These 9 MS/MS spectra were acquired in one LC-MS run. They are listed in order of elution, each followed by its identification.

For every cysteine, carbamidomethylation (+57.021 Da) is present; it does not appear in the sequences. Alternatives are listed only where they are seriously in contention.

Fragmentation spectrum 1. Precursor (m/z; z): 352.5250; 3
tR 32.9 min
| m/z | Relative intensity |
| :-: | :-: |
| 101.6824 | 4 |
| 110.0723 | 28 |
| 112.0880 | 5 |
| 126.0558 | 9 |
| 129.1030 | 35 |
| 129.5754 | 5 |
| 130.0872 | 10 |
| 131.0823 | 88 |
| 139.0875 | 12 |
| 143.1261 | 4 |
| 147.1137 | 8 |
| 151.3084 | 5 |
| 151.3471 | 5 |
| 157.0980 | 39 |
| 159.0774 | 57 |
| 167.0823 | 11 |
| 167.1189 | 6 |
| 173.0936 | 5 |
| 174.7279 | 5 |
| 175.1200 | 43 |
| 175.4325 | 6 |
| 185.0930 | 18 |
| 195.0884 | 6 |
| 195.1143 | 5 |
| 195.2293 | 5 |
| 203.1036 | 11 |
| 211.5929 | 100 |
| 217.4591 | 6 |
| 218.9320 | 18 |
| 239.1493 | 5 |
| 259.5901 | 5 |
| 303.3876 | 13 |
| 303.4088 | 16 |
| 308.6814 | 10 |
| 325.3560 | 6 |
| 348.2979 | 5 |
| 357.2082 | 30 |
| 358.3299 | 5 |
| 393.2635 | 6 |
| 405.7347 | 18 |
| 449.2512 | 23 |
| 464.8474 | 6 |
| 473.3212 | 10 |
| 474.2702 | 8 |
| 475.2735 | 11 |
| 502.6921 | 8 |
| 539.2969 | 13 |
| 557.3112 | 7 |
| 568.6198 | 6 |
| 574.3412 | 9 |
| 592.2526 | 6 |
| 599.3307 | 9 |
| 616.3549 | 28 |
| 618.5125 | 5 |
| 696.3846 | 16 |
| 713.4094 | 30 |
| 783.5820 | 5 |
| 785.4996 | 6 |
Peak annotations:
112.0880  immonium R-NH3
131.0823  a(2)
159.0774  b(2)
175.1200  y(1)
308.6814  y(5)++
357.2082  y(6)++
405.7347  y(7)++
449.2512  y(8)++
539.2969  int PPSTR
599.3307  y(5)-NH3
616.3549  y(5)
696.3846  y(6)-NH3
713.4094  y(6)
Best hit: SASPPPSTRR (99%)
Molecular formula: C43H74N16O15 | Monoisotopic mass: 1054.5520 Da | Precursor mass error: +1.1 ppm | Taxon: Drosophila melanogaster | Measured neutral mass: 1054.553 Da

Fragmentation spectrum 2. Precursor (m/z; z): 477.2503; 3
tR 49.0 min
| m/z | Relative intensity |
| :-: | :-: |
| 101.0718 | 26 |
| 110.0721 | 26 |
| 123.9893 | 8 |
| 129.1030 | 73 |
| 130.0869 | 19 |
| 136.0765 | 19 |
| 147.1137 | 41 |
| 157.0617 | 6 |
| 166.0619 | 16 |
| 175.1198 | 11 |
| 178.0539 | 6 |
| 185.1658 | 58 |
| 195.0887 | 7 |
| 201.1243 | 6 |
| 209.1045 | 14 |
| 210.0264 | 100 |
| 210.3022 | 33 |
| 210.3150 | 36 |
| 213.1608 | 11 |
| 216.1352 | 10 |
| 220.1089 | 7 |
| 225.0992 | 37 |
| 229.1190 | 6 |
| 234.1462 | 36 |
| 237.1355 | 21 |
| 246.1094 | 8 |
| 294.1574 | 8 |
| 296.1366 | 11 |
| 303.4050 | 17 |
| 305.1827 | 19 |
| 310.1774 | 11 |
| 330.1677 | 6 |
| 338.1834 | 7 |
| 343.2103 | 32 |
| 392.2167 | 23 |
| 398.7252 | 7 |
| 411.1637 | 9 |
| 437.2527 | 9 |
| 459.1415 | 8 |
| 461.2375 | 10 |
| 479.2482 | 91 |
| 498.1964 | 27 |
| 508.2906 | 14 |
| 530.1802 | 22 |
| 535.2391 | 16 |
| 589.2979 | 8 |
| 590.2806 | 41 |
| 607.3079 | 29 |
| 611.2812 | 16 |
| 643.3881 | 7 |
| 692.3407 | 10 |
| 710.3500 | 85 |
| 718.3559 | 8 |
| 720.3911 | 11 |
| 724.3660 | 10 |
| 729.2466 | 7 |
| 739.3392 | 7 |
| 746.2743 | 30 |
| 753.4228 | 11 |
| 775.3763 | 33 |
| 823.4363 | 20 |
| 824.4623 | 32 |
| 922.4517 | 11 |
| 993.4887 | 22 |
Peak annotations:
101.0718  immonium Q
110.0721  immonium H
129.1030  y(1)-H2O
130.0869  y(1)-NH3
147.1137  y(1)
185.1658  a(2)
201.1243  int IS
209.1045  int HA
213.1608  b(2)
216.1352  y(2)-H2O
225.0992  int SH
229.1190  int DL
234.1462  y(2)
246.1094  int SSA
296.1366  int SHA
305.1827  y(3)
338.1834  int ISH
392.2167  y(4)
411.1637  int HASD
437.2527  b(4)
461.2375  y(5)-H2O
479.2482  y(5)
508.2906  b(5)
589.2979  y(6)-H2O
590.2806  y(6)-NH3
607.3079  y(6)
692.3407  b(7)-H2O
710.3500  b(7)
720.3911  y(7)
823.4363  b(8)
922.4517  y(9)
993.4887  y(10)
Best hit: VISHASDLQSSASK (99%)
Molecular formula: C59H100N18O23 | Monoisotopic mass: 1428.7209 Da | Precursor mass error: +5.7 ppm | Taxon: Drosophila melanogaster | Measured neutral mass: 1428.729 Da

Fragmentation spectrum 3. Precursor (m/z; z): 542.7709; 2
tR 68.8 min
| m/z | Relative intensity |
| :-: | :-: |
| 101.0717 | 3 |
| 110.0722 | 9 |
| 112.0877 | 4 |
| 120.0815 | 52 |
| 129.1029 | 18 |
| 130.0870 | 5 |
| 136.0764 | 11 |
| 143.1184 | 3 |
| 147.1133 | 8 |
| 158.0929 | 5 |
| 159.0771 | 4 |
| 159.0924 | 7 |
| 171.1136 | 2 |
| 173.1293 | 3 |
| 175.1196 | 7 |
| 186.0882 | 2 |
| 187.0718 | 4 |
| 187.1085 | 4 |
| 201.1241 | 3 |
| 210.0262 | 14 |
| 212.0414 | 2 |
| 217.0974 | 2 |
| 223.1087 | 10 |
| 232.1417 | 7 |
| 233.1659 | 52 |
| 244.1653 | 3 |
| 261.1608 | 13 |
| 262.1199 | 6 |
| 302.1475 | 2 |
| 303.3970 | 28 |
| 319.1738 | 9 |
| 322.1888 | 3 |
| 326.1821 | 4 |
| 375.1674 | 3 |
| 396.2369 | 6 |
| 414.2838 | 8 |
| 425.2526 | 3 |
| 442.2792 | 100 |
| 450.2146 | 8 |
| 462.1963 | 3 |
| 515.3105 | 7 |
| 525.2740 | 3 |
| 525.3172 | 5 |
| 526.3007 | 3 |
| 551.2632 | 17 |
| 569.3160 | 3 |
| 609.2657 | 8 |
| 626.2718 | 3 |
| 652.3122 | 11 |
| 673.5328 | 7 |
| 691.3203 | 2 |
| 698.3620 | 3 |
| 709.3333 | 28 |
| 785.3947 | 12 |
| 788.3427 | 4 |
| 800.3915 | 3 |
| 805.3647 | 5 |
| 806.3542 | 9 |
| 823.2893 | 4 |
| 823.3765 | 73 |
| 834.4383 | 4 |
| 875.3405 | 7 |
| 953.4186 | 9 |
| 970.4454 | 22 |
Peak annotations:
112.0877  immonium R-NH3
120.0815  immonium F
158.0929  y(1)-NH3
159.0771  int GT
175.1196  y(1)
232.1417  y(2)
233.1659  a(2)
261.1608  b(2)
262.1199  int FN
302.1475  y(3)-NH3
319.1738  y(3)
450.2146  y(4)
551.2632  y(5)
652.3122  y(6)
691.3203  y(7)-H2O
709.3333  y(7)
805.3647  y(8)-H2O
806.3542  y(8)-NH3
823.3765  y(8)
953.4186  y(9)-NH3
970.4454  y(9)
Best hit: IFNGTTMSGR at M+1 (90%)
Molecular formula: C45H74N14O15S | Monoisotopic mass: 1082.5179 Da | Measured neutral mass: 1083.527 Da (M+1 peak)

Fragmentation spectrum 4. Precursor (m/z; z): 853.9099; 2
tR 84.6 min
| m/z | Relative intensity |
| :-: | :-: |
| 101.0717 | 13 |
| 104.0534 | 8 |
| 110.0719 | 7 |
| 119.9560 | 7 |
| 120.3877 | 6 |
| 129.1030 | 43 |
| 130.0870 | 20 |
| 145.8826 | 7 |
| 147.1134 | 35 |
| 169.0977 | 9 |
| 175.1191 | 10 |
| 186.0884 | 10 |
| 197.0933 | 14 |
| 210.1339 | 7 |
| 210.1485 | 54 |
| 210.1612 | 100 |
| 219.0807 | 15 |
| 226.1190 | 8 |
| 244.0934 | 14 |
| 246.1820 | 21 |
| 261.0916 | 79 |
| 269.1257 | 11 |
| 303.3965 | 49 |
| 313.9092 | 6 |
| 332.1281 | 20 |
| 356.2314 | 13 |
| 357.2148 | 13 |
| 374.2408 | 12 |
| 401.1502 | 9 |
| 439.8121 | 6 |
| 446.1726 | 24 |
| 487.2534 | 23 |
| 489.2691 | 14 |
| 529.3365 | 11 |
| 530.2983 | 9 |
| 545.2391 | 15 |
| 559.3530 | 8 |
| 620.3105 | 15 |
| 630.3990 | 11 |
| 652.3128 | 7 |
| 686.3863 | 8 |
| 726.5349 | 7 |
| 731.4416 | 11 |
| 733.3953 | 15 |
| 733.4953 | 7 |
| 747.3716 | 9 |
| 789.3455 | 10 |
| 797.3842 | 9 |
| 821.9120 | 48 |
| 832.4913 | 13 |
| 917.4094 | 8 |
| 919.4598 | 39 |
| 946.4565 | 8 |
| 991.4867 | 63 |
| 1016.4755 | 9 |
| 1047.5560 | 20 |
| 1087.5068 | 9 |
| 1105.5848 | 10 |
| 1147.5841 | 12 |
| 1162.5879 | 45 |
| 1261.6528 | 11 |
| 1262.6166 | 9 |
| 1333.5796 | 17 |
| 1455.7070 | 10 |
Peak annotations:
101.0717  immonium Q
104.0534  immonium M
129.1030  y(1)-H2O
130.0870  y(1)-NH3
147.1134  y(1)
197.0933  b(2)-CH4SO
246.1820  y(2)
261.0916  b(2)
332.1281  b(3)
356.2314  y(3)-H2O
357.2148  y(3)-NH3
374.2408  y(3)
446.1726  b(4)
489.2691  y(4)
545.2391  b(5)
620.3105  y(5)
733.3953  y(6)
797.3842  y(14)++
821.9120  precursor-CH4SO++
919.4598  y(8)
1047.5560  y(9)
1087.5068  b(10)
1162.5879  y(10)
1261.6528  y(11)
1333.5796  b(12)
Best hit: (+42.01)-AM(+15.99)ANVDKGELMDQVK (99%)
Molecular formula: C70H119N19O26S2 | Monoisotopic mass: 1705.8015 Da | Precursor mass error: +2.2 ppm | Taxon: Drosophila melanogaster | Measured neutral mass: 1705.805 Da

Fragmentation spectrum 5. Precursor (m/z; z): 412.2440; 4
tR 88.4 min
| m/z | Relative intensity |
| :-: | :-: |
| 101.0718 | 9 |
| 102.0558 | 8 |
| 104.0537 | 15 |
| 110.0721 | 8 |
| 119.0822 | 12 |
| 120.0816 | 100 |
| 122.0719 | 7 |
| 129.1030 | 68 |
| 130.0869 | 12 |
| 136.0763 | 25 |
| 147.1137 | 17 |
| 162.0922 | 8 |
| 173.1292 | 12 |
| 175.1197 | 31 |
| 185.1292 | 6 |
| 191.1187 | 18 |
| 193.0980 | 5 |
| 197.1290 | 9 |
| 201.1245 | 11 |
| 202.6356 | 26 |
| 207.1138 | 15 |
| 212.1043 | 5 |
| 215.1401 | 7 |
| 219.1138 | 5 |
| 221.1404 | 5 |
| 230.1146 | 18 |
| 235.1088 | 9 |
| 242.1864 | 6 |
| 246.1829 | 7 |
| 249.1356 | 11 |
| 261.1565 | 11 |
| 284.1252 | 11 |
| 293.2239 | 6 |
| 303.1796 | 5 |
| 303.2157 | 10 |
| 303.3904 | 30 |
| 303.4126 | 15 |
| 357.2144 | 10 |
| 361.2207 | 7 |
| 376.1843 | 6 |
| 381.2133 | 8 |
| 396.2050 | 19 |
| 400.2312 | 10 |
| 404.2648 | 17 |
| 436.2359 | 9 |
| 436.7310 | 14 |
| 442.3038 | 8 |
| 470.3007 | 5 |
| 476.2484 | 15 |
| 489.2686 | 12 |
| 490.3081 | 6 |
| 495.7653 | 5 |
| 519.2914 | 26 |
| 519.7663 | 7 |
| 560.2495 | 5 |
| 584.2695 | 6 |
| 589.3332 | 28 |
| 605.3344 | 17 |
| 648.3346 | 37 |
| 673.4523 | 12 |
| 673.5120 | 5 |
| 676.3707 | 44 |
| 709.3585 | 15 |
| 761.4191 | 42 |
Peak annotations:
101.0718  immonium Q
102.0558  immonium E
175.1197  y(1)
202.6356  y(3)++
242.1864  b(2)
303.2157  y(2)
381.2133  y(6)++
404.2648  y(3)
436.2359  y(7)-H2O++
436.7310  y(7)-NH3++
442.3038  b(4)
495.7653  y(8)++
519.2914  y(4)
648.3346  y(5)
761.4191  y(6)
Best hit: IKISLTTQLEDTKR (99%)
Molecular formula: C71H128N20O24 | Monoisotopic mass: 1644.9410 Da | Precursor mass error: +3.6 ppm | Measured neutral mass: 1644.947 Da

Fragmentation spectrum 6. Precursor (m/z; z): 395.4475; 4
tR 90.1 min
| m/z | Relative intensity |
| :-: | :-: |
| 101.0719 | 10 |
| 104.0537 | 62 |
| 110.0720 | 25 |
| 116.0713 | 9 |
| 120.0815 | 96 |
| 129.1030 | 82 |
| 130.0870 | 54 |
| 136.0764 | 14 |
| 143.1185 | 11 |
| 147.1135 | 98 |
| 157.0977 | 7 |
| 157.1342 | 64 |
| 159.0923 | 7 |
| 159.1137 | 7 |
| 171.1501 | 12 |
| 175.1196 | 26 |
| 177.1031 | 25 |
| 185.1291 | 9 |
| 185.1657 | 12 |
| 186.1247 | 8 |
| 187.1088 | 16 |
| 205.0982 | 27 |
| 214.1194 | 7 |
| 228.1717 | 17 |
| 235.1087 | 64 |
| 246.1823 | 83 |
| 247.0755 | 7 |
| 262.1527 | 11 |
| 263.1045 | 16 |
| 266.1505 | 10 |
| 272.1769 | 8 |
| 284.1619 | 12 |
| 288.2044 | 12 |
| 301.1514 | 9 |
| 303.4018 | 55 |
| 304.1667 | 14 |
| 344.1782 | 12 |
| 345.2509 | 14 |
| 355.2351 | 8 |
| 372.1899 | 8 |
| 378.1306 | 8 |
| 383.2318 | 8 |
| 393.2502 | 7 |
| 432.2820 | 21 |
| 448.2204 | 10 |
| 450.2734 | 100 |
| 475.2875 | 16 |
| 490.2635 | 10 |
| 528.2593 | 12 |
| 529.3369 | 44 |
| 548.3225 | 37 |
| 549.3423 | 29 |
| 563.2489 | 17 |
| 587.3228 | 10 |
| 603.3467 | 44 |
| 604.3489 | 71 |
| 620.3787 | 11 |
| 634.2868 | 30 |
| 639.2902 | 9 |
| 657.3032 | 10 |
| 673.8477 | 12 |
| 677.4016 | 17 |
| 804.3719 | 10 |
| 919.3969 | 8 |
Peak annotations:
104.0537  immonium M
110.0720  immonium H
120.0815  immonium F
129.1030  y(1)-H2O
130.0870  y(1)-NH3
147.1135  y(1)
228.1717  y(2)-H2O
246.1823  y(2)
247.0755  b(2)
266.1505  int PSV-H2O
284.1619  int PSV
345.2509  y(3)
383.2318  int PSVV
432.2820  y(4)
528.2593  int HKFD
529.3369  y(5)
Best hit: MDFEHKFDPSVVK (99%)
Molecular formula: C72H107N17O21S | Monoisotopic mass: 1577.7548 Da | Precursor mass error: +3.8 ppm | Taxon: Drosophila melanogaster | Measured neutral mass: 1577.761 Da

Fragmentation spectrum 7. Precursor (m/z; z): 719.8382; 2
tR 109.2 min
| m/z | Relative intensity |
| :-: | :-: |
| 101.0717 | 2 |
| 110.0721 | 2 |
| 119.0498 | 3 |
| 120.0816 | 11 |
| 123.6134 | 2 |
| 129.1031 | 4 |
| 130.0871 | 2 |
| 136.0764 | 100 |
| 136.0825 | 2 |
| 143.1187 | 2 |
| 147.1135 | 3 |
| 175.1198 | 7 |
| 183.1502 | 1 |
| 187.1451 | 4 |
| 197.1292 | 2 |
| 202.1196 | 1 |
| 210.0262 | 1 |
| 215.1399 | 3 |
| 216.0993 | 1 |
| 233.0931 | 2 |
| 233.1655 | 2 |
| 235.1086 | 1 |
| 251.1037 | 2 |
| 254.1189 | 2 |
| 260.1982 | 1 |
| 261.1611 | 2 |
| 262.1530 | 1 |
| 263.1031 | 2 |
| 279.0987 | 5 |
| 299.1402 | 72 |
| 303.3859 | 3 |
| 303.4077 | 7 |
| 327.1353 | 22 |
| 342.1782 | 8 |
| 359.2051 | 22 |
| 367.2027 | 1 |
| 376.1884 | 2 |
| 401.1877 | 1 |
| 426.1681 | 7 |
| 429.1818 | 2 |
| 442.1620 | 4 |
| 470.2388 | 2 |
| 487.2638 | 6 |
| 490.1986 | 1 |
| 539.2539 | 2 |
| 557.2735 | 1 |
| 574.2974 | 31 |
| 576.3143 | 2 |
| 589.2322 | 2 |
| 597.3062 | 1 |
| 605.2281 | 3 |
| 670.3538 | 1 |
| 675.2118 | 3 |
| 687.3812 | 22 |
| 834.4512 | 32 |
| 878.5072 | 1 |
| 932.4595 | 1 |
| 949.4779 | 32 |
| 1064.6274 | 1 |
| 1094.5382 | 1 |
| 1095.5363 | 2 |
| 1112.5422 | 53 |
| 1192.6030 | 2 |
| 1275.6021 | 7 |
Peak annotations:
101.0717  immonium Q
120.0816  immonium F
136.0764  immonium Y
175.1198  y(1)
216.0993  int SQ
233.1655  int FL-CO
235.1086  int DF-CO
251.1037  int YD-CO
261.1611  int FL
262.1530  y(2)
263.1031  int DF
279.0987  int YD
299.1402  a(2)
327.1353  b(2)
342.1782  y(3)-NH3
359.2051  y(3)
376.1884  int DFL
426.1681  int YDF
442.1620  int YYD
470.2388  y(4)-NH3
487.2638  y(4)
490.1986  b(3)
539.2539  int YDFL
557.2735  y(5)-NH3
574.2974  y(5)
589.2322  int YYDF
605.2281  b(4)
670.3538  y(6)-NH3
687.3812  y(6)
834.4512  y(7)
932.4595  y(8)-NH3
949.4779  y(8)
1094.5382  y(9)-H2O
1112.5422  y(9)
1275.6021  y(10)
Best hit: YYYDFLSQPSR (99%)
Molecular formula: C68H91N15O20 | Monoisotopic mass: 1437.6565 Da | Precursor mass error: +3.7 ppm | Taxon: Drosophila melanogaster | Measured neutral mass: 1437.662 Da

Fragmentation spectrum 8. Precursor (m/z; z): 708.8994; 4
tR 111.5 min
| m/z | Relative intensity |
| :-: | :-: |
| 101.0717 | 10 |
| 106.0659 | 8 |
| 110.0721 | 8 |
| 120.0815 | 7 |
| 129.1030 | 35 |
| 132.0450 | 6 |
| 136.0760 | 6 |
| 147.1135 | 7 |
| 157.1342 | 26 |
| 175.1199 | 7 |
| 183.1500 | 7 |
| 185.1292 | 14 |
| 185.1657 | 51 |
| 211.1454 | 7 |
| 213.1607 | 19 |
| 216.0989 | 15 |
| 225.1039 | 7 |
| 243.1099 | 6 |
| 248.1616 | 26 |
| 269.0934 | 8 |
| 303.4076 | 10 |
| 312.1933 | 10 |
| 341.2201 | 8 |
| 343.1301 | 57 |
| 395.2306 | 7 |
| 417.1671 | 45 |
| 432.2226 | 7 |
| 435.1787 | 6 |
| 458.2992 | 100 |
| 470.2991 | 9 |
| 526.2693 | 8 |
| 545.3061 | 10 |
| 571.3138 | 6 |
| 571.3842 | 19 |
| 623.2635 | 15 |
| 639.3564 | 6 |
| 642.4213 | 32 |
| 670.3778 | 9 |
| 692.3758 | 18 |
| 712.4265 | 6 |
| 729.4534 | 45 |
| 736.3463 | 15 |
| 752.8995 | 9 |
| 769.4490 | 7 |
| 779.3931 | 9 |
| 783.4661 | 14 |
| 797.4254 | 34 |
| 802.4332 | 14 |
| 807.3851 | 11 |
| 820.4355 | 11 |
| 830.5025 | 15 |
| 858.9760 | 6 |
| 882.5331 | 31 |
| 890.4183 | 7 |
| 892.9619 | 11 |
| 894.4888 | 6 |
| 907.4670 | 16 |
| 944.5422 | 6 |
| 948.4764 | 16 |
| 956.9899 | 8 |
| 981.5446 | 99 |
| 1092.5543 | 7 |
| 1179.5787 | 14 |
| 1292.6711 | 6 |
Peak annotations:
110.0721  immonium H
129.1030  y(1)-H2O
147.1135  y(1)
185.1657  a(2)
213.1607  b(2)
248.1616  y(2)
312.1933  int PIT
458.2992  y(4)
470.2991  b(4)
571.3842  y(5)
623.2635  int PEHCV
642.4213  y(6)
712.4265  b(6)
729.4534  y(7)
736.3463  int PEHCVI
752.8995  b(13)++
783.4661  b(7)
802.4332  b(14)++
830.5025  y(8)
858.9760  b(15)++
882.5331  b(8)
894.4888  b(16)++
944.5422  y(9)
Best hit: VIKELEAVVPEHCVIATNTSAIPITK (99%)
Molecular formula: C126H214N32O39S | Monoisotopic mass: 2831.5467 Da | Precursor mass error: +7.7 ppm | Taxon: Drosophila melanogaster | Measured neutral mass: 2831.568 Da

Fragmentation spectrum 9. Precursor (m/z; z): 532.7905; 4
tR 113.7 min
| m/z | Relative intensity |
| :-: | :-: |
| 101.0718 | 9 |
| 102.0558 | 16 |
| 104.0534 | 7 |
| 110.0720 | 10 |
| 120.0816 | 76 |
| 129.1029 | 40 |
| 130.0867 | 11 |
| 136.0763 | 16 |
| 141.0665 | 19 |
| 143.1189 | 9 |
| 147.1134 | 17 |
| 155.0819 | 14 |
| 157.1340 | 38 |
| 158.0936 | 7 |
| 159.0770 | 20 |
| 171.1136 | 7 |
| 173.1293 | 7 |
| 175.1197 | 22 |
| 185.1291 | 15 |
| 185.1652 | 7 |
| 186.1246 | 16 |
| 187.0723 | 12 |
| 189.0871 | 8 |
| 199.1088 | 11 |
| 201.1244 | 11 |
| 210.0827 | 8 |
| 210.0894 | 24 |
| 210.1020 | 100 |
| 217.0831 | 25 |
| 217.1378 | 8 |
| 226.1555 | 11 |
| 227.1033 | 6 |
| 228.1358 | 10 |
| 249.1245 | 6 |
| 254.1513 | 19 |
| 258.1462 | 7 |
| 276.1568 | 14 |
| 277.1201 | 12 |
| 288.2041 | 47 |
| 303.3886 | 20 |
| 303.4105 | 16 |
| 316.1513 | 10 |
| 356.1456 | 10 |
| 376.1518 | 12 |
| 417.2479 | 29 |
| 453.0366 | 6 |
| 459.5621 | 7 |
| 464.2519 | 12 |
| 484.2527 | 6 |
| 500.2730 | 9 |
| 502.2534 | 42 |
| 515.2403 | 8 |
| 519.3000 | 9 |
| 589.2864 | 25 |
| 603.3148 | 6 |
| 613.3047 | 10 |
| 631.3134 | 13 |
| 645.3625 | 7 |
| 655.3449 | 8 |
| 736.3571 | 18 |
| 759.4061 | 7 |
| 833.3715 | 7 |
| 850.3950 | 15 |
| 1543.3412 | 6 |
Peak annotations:
102.0558  immonium E
136.0763  immonium Y
157.1340  a(2)
158.0936  y(1)-NH3
175.1197  y(1)
185.1291  b(2)
254.1513  b(3)-H2O
288.2041  y(2)
316.1513  int SEV
376.1518  int PYD
417.2479  y(3)
500.2730  b(5)
645.3625  y(5)
759.4061  y(6)
Best hit: ALSEVVGKPLPYDNLDELR (90%)
Molecular formula: C95H154N24O31 | Monoisotopic mass: 2127.1212 Da | Precursor mass error: +5.5 ppm | Measured neutral mass: 2127.133 Da

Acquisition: Organism(s): Drosophila melanogaster. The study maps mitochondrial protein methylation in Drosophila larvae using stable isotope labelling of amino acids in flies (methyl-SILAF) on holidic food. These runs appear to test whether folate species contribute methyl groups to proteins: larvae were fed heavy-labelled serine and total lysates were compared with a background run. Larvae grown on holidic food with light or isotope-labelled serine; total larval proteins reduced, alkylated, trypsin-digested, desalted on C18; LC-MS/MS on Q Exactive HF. The protease here was trypsin. Fragmented by HCD.